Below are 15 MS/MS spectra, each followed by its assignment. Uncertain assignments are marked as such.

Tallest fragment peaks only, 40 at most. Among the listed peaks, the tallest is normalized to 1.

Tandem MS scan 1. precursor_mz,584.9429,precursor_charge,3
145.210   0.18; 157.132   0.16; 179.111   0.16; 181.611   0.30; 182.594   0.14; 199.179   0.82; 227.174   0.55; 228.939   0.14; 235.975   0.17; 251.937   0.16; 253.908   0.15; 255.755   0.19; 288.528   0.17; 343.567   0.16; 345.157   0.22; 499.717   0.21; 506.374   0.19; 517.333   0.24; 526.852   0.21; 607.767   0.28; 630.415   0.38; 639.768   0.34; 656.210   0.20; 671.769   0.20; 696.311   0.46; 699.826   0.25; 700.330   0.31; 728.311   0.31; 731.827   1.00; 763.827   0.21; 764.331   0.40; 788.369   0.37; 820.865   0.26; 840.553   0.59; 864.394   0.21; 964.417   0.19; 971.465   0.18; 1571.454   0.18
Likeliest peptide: ILALC[Carbamidomethyl]M[Oxidation]GNHELYM[Oxidation]R
ID confidence: 40%
Next best: none
Interpreted peaks: 864.39 y6; 671.77 y10 2+; 728.31 y11 2+; 763.83 y12 2+; 227.17 b2; 971.47 y8-CH4SO; 639.77 y10-CH4SO 2+; 696.31 y11-CH4SO 2+; 731.83 y12-CH4SO 2+; 199.18 a2; 345.16 internal ALC[Carbamidomethyl]

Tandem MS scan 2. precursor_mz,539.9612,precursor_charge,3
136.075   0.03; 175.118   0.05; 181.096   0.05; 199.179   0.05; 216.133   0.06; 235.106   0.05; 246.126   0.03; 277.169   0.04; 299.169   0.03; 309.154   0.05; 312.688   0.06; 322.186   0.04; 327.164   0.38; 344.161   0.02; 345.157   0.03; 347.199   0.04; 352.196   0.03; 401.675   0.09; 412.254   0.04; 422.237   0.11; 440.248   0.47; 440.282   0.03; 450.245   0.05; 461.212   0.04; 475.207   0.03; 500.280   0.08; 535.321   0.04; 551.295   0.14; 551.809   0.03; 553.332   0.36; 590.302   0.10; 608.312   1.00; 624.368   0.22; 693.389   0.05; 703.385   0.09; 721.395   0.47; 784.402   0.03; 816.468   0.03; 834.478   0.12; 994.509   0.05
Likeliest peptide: [Acetyl]-VGQLLAC[Carbamidomethyl]LIGTQFR
ID confidence: 90%
Next best: none
Modified residues: acetylation on the N-terminus and carbamidomethylation on C7; Matched intensity: 84%; Bond coverage: 11 of 13
Interpreted peaks: 175.12 y1; 322.19 y2; 450.25 y3; 551.30 y4; 608.31 y5; 721.40 y6; 834.48 y7; 994.51 y8; 327.16 b3; 440.25 b4; 553.33 b5; 624.37 b6; 784.40 b7; 590.30 y5-H2O; 703.39 y6-H2O; 352.20 y6-H2O 2+; 816.47 y7-H2O; 181.10 b2-H2O; 309.15 b3-H2O; 422.24 b4-H2O; 535.32 b5-H2O; 299.17 a3; 412.25 a4; 345.16 internal LAC[Carbamidomethyl]

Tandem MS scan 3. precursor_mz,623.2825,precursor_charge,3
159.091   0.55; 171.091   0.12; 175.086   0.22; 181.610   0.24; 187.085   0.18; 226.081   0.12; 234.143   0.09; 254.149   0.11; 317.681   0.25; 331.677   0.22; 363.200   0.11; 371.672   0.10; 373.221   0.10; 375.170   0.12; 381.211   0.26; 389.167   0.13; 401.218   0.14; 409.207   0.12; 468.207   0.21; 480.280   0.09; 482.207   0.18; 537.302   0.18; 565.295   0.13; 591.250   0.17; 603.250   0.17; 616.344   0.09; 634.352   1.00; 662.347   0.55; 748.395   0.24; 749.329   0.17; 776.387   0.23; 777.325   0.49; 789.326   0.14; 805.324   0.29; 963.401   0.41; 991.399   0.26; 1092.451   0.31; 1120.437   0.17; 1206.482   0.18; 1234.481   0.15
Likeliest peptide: unassigned

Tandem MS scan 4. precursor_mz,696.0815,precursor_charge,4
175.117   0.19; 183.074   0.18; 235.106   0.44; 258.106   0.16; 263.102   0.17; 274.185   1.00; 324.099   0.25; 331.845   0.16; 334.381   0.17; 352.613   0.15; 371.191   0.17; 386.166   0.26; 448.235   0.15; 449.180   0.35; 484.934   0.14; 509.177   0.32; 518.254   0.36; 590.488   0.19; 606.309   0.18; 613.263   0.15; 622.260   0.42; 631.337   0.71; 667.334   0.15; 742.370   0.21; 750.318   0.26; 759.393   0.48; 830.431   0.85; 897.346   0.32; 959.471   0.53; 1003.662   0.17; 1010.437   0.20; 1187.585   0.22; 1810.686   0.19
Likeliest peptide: YC[Carbamidomethyl]GQLQM[Oxidation]IQEQISNLEAQIT[Formyl]DVR
ID confidence: 90%
Next best: none
Modified residues: carbamidomethylation on C2, oxidation on M7 and formylation on T20; Matched intensity: 68%; Bond coverage: 13 of 22
Interpreted peaks: 175.12 y1; 274.19 y2; 518.25 y4; 631.34 y5; 759.39 y6; 830.43 y7; 959.47 y8; 324.10 b2; 509.18 b4; 622.26 b5; 750.32 b6; 897.35 b7; 1010.44 b8; 742.37 y6-NH3; 258.11 internal QE; 371.19 internal IQE; 386.17 internal QEQ

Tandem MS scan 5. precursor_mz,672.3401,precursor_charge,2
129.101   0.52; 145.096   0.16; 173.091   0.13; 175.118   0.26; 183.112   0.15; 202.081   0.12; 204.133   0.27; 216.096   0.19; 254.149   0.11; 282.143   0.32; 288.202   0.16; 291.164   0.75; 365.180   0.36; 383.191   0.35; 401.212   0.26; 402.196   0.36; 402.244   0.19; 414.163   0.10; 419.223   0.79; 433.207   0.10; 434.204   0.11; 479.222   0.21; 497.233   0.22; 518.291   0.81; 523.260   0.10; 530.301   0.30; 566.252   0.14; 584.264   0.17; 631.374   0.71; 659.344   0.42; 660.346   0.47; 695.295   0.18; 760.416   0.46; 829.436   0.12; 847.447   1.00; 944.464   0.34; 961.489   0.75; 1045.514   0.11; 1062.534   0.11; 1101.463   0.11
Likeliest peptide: [Glu->pyro-Glu]-EVATNSELVQSGK
ID confidence: 75%
Next best: none
Interpreted peaks: 204.13 y2; 291.16 y3; 419.22 y4; 518.29 y5; 631.37 y6; 760.42 y7; 847.45 y8; 961.49 y9; 1062.53 y10; 282.14 b3; 383.19 b4; 497.23 b5; 584.26 b6; 129.10 y1-H2O; 401.21 y4-H2O; 402.20 y4-NH3; 829.44 y8-H2O; 944.46 y9-NH3; 1045.51 y10-NH3; 523.26 y10-NH3 2+; 365.18 b4-H2O; 479.22 b5-H2O; 566.25 b6-H2O; 695.30 b7-H2O; 183.11 a2; 254.15 a3; 145.10 internal AT-CO; 173.09 internal AT; 202.08 internal NS; 216.10 internal TN

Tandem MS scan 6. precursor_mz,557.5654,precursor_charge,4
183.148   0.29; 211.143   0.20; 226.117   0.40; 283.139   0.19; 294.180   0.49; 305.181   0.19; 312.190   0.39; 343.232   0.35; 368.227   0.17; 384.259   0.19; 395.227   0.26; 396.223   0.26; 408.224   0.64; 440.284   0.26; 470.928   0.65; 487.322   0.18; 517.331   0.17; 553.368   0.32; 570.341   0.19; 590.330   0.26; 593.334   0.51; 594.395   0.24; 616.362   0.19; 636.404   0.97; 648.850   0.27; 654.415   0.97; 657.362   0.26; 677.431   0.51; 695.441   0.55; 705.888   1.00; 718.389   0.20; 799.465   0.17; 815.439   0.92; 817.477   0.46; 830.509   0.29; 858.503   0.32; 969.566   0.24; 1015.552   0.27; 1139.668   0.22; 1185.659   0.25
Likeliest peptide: KLTPITYPQGLAM[Oxidation]AKE[Dehydrated]IGAVK
ID confidence: 45%
Next best: none
Interpreted peaks: 487.32 y5; 1015.55 y10; 1185.66 y12; 593.33 y12 2+; 657.36 y13 2+; 705.89 y14 2+; 470.93 y14 3+; 343.23 b3; 440.28 b4; 553.37 b5; 654.42 b6; 817.48 b7; 648.85 y13-NH3 2+; 636.40 b6-H2O; 799.47 b7-H2O; 183.15 internal PI-CO; 211.14 internal PI; 226.12 internal PQ; 283.14 internal PQG; 294.18 internal LTP-H2O; 312.19 internal LTP; 396.22 internal PQGL

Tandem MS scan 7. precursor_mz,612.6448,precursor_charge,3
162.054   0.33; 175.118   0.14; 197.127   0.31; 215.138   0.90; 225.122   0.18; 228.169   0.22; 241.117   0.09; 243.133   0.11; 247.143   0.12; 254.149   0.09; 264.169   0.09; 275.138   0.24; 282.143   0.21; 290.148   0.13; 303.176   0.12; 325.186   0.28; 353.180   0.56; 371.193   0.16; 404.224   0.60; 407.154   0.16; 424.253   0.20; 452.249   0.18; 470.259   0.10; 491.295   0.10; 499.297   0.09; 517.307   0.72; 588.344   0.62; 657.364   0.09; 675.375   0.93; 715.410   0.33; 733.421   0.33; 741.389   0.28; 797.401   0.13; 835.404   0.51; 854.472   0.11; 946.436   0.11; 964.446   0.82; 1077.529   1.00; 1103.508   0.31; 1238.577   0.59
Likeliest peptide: EIGS[Dehydrated]VKYLEC[Carbamidomethyl]SALTQR
ID confidence: 85%
Next best: none
Modified residues: dehydration on S4 and carbamidomethylation on C10; Matched intensity: 63%; Bond coverage: 10 of 15
Interpreted peaks: 175.12 y1; 303.18 y2; 404.22 y3; 517.31 y4; 588.34 y5; 675.38 y6; 835.40 y7; 964.45 y8; 1077.53 y9; 797.40 y14 2+; 243.13 b2; 499.30 y4-H2O; 657.36 y6-H2O; 946.44 y8-H2O; 225.12 b2-H2O; 282.14 b3-H2O; 741.39 b7-H2O; 854.47 b8-H2O; 215.14 a2; 228.17 internal VK

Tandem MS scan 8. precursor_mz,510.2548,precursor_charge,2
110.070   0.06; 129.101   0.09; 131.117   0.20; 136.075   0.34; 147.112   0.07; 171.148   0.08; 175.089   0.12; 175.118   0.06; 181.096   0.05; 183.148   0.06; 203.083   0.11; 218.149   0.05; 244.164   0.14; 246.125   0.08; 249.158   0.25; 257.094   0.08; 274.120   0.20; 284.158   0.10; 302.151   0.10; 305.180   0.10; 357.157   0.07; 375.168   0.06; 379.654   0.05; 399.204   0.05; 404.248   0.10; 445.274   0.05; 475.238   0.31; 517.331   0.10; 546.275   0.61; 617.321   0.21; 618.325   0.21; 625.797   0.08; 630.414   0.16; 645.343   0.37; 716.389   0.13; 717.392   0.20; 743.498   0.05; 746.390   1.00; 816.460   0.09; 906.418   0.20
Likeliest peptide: LC[Carbamidomethyl]TVAGWGR
ID confidence: 99%
Next best: none
Modified residues: carbamidomethylation on C2; Matched intensity: 46%; Bond coverage: 6 of 8
Interpreted peaks: 175.12 y1; 475.24 y4; 546.28 y5; 645.34 y6; 746.39 y7; 906.42 y8; 274.12 b2; 375.17 b3; 357.16 b3-H2O; 246.13 a2

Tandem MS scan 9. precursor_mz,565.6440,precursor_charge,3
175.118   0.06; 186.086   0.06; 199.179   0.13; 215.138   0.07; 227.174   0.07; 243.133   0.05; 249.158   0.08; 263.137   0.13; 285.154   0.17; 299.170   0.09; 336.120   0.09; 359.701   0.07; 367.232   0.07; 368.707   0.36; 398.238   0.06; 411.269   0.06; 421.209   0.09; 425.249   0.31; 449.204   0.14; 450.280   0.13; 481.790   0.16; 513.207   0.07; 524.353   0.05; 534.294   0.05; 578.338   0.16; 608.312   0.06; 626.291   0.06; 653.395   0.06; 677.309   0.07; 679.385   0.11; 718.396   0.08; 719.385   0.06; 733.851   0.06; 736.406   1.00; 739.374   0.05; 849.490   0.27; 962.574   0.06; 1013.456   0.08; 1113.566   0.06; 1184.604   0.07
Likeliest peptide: VGQLLAC[Trioxidation]LIGTQFRK
ID confidence: 90%
Next best: none
Modified residues: trioxidation on C7; Matched intensity: 75%; Bond coverage: 10 of 14
Interpreted peaks: 450.28 y3; 578.34 y4; 679.39 y5; 736.41 y6; 368.71 y6 2+; 849.49 y7; 425.25 y7 2+; 962.57 y8; 481.79 y8 2+; 1113.57 y9; 1184.60 y10; 285.15 b3; 398.24 b4; 718.40 y6-H2O; 719.39 y6-NH3; 359.70 y6-H2O 2+; 186.09 internal GQ; 199.18 internal LL-CO; 227.17 internal LL; 299.17 internal GQL; 336.12 internal LAC[Trioxidation]; 449.20 internal LLAC[Trioxidation]

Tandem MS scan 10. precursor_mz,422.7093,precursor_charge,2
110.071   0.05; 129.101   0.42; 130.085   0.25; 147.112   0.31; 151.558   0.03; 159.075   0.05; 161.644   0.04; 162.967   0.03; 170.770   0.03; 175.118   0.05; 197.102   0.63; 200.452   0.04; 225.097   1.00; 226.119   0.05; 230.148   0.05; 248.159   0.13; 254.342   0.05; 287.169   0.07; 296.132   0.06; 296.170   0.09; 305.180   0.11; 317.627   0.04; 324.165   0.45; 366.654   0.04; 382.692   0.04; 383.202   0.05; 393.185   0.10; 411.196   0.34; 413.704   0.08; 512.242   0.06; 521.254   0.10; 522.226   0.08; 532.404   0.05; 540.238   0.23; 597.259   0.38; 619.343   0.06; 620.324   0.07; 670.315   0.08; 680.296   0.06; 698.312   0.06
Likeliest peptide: H[Oxidation]AVSEGTK
ID confidence: 75%
Next best: none
Interpreted peaks: 147.11 y1; 248.16 y2; 305.18 y3; 521.25 y5; 620.32 y6; 225.10 b2; 324.17 b3; 411.20 b4; 540.24 b5; 597.26 b6; 698.31 b7; 129.10 y1-H2O; 130.09 y1-NH3; 230.15 y2-H2O; 287.17 y3-H2O; 393.19 b4-H2O; 522.23 b5-H2O; 680.30 b7-H2O; 197.10 a2; 296.17 a3; 383.20 a4; 512.24 a5; 670.32 a7; 413.70 prec-H2O 2+; 159.08 internal GT; 110.07 immonium H

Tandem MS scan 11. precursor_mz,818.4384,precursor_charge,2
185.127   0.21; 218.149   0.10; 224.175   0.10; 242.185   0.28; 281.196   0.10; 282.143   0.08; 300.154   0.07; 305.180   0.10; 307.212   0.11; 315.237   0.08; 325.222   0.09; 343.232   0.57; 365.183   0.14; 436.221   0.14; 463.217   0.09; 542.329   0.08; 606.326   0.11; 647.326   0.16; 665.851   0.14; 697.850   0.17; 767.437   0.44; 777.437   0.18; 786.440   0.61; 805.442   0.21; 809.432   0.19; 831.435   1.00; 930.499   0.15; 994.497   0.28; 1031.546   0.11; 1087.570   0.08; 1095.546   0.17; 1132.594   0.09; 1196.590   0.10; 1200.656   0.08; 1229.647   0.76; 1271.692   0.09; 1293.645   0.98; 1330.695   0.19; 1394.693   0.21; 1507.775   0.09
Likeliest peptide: KLTPTTYPQGLAM[Oxidation]AK
ID confidence: 75%
Next best: none
Interpreted peaks: 218.15 y2; 365.18 y3; 436.22 y4; 606.33 y6; 831.44 y8; 994.50 y9; 1095.55 y10; 1196.59 y11; 1293.65 y12; 647.33 y12 2+; 1394.69 y13; 697.85 y13 2+; 1507.78 y14; 242.19 b2; 343.23 b3; 805.44 b7; 1087.57 b10; 1200.66 b11; 1271.69 b12; 542.33 y6-CH4SO; 767.44 y8-CH4SO; 930.50 y9-CH4SO; 1031.55 y10-CH4SO; 1132.59 y11-CH4SO; 1229.65 y12-CH4SO; 1330.70 y13-CH4SO; 665.85 y13-CH4SO 2+; 224.18 b2-H2O; 325.22 b3-H2O; 315.24 a3; 786.44 prec-CH4SO 2+; 809.43 prec-H2O 2+; 185.13 internal LA; 282.14 internal TPT-H2O; 300.15 internal TPT; 463.22 internal PTTY

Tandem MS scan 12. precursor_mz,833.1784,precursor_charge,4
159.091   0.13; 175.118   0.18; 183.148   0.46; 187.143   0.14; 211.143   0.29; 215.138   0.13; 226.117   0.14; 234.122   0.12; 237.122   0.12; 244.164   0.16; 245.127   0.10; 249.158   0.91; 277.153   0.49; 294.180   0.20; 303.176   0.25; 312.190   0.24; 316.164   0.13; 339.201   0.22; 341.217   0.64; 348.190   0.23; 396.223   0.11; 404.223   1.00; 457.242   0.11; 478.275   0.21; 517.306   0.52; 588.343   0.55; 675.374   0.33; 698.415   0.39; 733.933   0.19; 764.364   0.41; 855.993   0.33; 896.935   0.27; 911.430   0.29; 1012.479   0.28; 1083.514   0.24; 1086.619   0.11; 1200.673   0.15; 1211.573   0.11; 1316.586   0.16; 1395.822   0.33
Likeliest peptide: LTPITYPQGLAM[Oxidation]AKEIGAVKYLEC[Trioxidation]SALTQR
ID confidence: 30%
Next best: none
Interpreted peaks: 175.12 y1; 303.18 y2; 404.22 y3; 517.31 y4; 588.34 y5; 675.37 y6; 215.14 b2; 312.19 b3; 294.18 b3-H2O; 187.14 a2; 341.22 internal IGAV; 396.22 internal PQGL

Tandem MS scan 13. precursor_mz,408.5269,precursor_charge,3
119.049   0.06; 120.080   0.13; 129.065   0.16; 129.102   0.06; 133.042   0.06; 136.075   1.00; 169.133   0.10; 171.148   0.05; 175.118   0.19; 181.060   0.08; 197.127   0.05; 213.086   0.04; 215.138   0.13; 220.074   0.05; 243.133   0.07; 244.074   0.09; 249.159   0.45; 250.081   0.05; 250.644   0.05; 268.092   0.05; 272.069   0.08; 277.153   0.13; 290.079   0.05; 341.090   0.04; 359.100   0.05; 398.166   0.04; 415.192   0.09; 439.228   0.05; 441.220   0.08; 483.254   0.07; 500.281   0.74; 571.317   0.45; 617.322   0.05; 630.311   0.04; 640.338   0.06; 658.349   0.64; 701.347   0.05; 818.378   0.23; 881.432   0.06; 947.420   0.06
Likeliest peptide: YLEC[Carbamidomethyl]SALTQ[Ammonia-loss]R
ID confidence: 70%
Next best: none
Interpreted peaks: 175.12 y1; 500.28 y4; 250.64 y4 2+; 571.32 y5; 658.35 y6; 818.38 y7; 947.42 y8; 277.15 b2; 483.25 y4-NH3; 640.34 y6-H2O; 249.16 a2; 197.13 internal LT-H2O; 213.09 internal TQ[Ammonia-loss]; 215.14 internal LT; 243.13 internal LE; 272.07 internal EC[Carbamidomethyl]-H2O; 290.08 internal EC[Carbamidomethyl]; 133.04 immonium C(cam); 136.08 immonium Y

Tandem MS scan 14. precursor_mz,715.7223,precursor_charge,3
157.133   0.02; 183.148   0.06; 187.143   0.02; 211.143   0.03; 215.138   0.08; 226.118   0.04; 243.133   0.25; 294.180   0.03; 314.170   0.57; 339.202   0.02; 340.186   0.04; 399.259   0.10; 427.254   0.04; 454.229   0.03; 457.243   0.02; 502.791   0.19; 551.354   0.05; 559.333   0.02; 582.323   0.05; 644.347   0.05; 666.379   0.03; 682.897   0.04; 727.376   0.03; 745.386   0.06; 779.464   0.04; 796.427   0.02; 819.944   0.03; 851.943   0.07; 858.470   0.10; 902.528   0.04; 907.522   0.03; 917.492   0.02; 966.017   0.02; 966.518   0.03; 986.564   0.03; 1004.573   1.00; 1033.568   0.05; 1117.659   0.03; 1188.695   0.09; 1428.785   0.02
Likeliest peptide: LTPIT[Formyl]YPQGLAM[Oxidation]AKEIGAVK
ID confidence: 30%
Next best: none
Interpreted peaks: 1033.57 y10; 1428.79 y14; 796.43 y15 2+; 917.49 y17 2+; 966.02 y18 2+; 644.35 y18 3+; 215.14 b2; 851.94 y16-H2O 2+; 294.18 b3-H2O; 187.14 a2; 966.52 y18 2+ 13C

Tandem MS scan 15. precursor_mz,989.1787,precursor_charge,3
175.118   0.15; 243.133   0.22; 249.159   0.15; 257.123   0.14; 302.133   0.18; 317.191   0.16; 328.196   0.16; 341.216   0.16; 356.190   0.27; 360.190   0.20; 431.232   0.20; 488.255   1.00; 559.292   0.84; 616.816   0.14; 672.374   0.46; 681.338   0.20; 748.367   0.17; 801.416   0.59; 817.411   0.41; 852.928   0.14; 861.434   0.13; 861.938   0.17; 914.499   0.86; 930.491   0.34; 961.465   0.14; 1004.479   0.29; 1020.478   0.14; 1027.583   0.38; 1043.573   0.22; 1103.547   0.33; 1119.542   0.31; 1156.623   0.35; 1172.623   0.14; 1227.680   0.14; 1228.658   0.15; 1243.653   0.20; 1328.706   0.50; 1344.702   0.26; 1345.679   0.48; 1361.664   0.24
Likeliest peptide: VGAGAPVYM[Dioxidation]AAVLEYLTAEILELAGNAAR
ID confidence: 80%
Next best: none
Interpreted peaks: 175.12 y1; 317.19 y3; 431.23 y4; 488.26 y5; 559.29 y6; 672.37 y7; 801.42 y8; 914.50 y9; 1027.58 y10; 1156.62 y11; 1328.71 y13; 356.19 b5; 1020.48 b11; 1119.54 b12; 1361.66 b14; 328.20 a5; 243.13 internal LE; 257.12 internal NAA; 302.13 internal TAE; 360.19 internal PVY

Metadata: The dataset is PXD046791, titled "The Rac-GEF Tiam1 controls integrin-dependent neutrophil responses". The sample derives from Mus musculus. The study asks how the Rac-GEF Tiam1 controls neutrophil adhesion, migration and effector responses. Proteins binding nucleotide-free GST-Rac1-G15A were pulled down from fMLP-stimulated wild type and Tiam1 knockout mouse neutrophils and identified by mass spectrometry. The sample: material: neutrophils; treatment: fMLP; bait GST-Rac1-G15A; extract: GST-Rac1-G15A pull-down, high-pH reversed-phase fractions. The protease used was trypsin. Spectra were recorded on Orbitrap Fusion Lumos using HCD fragmentation.